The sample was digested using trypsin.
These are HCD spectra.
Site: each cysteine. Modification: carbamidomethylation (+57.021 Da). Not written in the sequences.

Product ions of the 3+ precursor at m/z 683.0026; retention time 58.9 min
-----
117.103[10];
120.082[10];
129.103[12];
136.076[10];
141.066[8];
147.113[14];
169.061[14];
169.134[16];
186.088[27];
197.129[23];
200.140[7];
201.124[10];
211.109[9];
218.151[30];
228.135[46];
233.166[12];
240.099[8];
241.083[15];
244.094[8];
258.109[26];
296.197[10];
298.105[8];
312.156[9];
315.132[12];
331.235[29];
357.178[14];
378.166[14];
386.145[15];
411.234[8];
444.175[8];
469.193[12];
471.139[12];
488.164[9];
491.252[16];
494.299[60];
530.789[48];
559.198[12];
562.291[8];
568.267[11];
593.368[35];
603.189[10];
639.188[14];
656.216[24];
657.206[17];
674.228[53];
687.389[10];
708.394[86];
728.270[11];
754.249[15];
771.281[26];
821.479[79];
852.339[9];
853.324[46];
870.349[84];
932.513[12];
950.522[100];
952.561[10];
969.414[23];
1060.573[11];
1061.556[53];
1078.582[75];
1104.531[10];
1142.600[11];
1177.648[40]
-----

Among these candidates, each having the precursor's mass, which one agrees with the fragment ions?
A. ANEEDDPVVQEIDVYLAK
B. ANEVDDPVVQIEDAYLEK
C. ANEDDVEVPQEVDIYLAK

ANEEDDPVVQEIDVYLAK, option A.

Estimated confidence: high, 99%
Ions assigned: y8 950.52; y6 708.39; b8 870.35; y7 821.48; y9 1078.58; y4 494.30; y9-17 1061.56; b6 674.23; y9-18(2+) 530.79; b8-17 853.32; VQ internal 228.14; y10 1177.65; y5 593.37; y2 218.15; y3 331.24; b2 186.09; b7 771.28; QE internal 258.11; b6-18 656.22; b9 969.41; PV internal 197.13; b6-17 657.21; PV-28 internal 169.13; IDVY internal 491.25; b7-17 754.25; VQE internal 357.18; DVY internal 378.17; b2-17 169.06; y1 147.11; b5 559.20; b3 315.13; y8-18 932.51; y1-18 129.10; y9-18 1060.57; PVV internal 296.20; y12(2+) 687.39; y2-17 201.12; Y immonium 136.08; DPV internal 312.16; b8-18 852.34; NEED internal 488.16; b3-17 298.11; NE internal 244.09; b4 444.18; QE-18 internal 240.10; y2-18 200.14